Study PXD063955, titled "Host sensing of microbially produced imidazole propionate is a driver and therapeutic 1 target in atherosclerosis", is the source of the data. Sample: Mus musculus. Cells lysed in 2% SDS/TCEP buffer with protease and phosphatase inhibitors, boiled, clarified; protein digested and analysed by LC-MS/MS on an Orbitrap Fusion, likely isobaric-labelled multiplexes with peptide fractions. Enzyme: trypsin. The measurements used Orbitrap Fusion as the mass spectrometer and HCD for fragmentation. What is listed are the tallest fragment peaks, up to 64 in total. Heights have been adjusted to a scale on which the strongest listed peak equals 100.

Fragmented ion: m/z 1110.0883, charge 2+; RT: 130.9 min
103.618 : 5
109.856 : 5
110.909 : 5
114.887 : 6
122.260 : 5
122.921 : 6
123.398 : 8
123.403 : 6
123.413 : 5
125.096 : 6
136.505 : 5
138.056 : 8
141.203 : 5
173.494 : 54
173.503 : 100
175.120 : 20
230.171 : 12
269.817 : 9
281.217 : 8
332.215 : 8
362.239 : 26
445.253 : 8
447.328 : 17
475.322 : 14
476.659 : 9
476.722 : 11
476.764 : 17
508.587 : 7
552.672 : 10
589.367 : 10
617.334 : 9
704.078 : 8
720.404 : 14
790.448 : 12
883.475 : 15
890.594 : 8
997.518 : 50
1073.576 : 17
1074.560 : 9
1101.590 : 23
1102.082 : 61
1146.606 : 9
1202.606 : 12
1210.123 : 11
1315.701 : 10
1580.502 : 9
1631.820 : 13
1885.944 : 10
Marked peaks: 175.120 y1+ +R, 445.253 y4+ +QAA, 617.334 y6+ +AT, 1073.576 y10+, 1202.606 y11+ +E, 1315.701 y12+ +L, 362.239 b1+ +[TMTpro]-G, 475.322 b2+ +I, 589.367 b3+ +N, 790.448 b5+ +SN, 1146.606 b8+ +NLE, 1885.944 b15-NH3+, 447.328 a2+, 1101.590 precursor-NH3++
Top hit: [TMTpro]-GINSNNLESQLQATQAAR
Confidence: 99%
Alternatives: -
Mass error: -0.3 ppm
Bonds covered: 10 of 17
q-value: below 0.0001
Protein match: Importin subunit alpha-1 (Kpna2, P52293)
Taxon: Mus musculus
Order not shown by the fragments: S4-N5, S9-Q12, A13-T14, Q15-A17